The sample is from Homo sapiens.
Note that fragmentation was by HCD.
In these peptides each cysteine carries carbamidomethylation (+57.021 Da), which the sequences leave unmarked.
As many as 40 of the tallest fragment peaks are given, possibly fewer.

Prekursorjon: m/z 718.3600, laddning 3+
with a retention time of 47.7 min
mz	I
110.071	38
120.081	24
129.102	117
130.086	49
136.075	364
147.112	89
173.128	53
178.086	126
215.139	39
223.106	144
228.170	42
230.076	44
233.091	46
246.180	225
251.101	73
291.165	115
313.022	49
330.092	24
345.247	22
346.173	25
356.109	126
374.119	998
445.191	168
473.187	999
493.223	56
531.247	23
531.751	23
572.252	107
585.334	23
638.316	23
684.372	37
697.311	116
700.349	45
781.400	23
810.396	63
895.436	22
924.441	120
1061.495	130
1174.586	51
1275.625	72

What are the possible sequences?
YSLNDATITLHNIGFSDSGK - strong, 90%

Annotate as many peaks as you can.
147.112 [y1 +K] | 291.165 [y3 +SG] | 493.223 [y5 +SD] | 697.311 [y7 +GF] | 810.396 [y8 +I] | 924.441 [y9 +N] | 1061.495 [y10 +H] | 531.247 [y10++] | 1174.586 [y11 +L] | 1275.625 [y12 +T] | 638.316 [y12++] | 895.436 [y17++] | 251.101 [b2 +YS] | 129.102 [y1-H2O] | 130.086 [y1-NH3] | 233.091 [b2-H2O] | 346.173 [b3-H2O] | 223.106 [a2] | 110.071 [imm H] | 120.081 [imm F] | 136.075 [imm Y] | 531.751 [y10++ M+1]

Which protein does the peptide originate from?
Nectin-3 (NECTIN3, Q9NQS3), residues 126 to 145.